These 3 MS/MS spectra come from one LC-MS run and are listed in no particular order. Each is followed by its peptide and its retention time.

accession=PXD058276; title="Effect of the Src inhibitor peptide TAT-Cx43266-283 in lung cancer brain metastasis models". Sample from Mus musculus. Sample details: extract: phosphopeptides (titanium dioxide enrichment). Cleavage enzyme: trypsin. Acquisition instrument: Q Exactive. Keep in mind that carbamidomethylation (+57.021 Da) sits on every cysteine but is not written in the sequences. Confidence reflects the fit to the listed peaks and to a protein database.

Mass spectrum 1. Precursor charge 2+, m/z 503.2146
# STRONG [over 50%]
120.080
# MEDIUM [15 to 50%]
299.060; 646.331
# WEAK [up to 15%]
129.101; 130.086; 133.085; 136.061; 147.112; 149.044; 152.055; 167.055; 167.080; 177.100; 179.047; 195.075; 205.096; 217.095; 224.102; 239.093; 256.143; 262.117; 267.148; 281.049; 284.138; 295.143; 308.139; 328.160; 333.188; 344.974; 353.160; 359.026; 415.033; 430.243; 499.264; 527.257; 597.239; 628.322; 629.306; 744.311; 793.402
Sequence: GGFFS[+79.9663]PWK
How sure: very strong, 99%
Peak assignments:
- 120.080: imm F
- 129.101: y(1)-18
- 130.086: y(1)-17
- 147.112: y(1)
- 177.100: internal GF-28
- 205.096: internal GF
- 256.143: internal PW-28
- 262.117: b(3)
- 267.148: internal FF-28
- 284.138: internal PW
- 295.143: internal FF
- 333.188: y(2)
- 430.243: y(3)
- 499.264: y(4)-98
- 597.239: y(4)
- 646.331: y(5)-98
- 744.311: y(5)
- 793.402: y(6)-98
RT: 68.3 min

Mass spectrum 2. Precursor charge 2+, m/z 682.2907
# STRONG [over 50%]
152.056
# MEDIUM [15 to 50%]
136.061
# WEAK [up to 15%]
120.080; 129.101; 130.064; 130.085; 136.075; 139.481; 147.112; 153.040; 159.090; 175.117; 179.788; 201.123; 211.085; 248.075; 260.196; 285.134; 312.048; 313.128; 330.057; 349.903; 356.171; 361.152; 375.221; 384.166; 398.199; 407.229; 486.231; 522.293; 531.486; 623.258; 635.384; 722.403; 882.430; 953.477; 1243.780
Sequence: GS[+79.9663]WACSIFDLK
How sure: very strong, 99%
Peak assignments:
- 120.080: imm F
- 129.101: y(1)-18
- 130.085: y(1)-17
- 147.112: y(1)
- 159.090: imm W
- 260.196: y(2)
- 313.128: b(3)-98
- 361.152: internal CSI
- 375.221: y(3)
- 384.166: b(4)-98
- 522.293: y(4)
- 635.384: y(5)
- 722.403: y(6)
- 882.430: y(7)
- 953.477: y(8)
RT: 70.5 min

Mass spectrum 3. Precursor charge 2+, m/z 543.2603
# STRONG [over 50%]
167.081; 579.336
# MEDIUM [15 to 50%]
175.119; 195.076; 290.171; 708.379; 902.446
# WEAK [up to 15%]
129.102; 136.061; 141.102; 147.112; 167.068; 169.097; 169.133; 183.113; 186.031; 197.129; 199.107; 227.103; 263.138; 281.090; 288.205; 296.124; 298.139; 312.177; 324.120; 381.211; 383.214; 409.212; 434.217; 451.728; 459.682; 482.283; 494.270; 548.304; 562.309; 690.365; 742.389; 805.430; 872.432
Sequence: LS[+79.9663]PEPVAHR
How sure: very strong, 99%
Peak assignments:
- 169.133: internal PV-28
- 175.119: y(1)
- 183.113: b(2)-98
- 197.129: internal PV
- 199.107: internal PE-28
- 227.103: internal PE
- 281.090: b(2)
- 290.171: y(5)^2
- 312.177: y(2)
- 383.214: y(3)
- 409.212: b(4)-98
- 482.283: y(4)
- 494.270: parent-98^2
- 562.309: y(5)-17
- 579.336: y(5)
- 690.365: y(6)-18
- 708.379: y(6)
- 805.430: y(7)
RT: 29.6 min